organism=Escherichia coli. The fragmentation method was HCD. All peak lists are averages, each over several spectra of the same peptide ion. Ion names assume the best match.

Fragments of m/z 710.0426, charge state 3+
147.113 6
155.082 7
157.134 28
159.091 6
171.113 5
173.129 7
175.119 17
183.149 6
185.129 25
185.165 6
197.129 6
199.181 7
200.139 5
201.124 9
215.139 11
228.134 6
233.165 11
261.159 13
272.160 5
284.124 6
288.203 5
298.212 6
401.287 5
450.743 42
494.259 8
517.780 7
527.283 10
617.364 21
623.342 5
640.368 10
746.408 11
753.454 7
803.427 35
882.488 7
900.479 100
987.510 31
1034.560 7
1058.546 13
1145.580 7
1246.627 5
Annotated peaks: 175.119 -> y1; 288.203 -> y2; 401.287 -> y3; 617.364 -> y5; 746.408 -> y6; 803.427 -> y7; 900.479 -> y8; 450.743 -> y8^2; 987.510 -> y9; 494.259 -> y9^2; 1058.546 -> y10; 1145.580 -> y11; 1246.627 -> y12; 185.129 -> b2; 298.212 -> b3; 527.283 -> b5; 640.368 -> b6; 753.454 -> b7; 882.488 -> b8; 623.342 -> b6-17; 157.134 -> a2; 155.082 -> int PG; 200.139 -> int IN-28; 228.134 -> int IN; 284.124 -> int PGE
Peptide candidates:
#1 ALINDLLETSASPGESEILR (0.99)
Calculated mass: 2127.1059 Da
Bond coverage: 16 of 19
Order taken from the database: A1-L2, N4-D5, S16-E17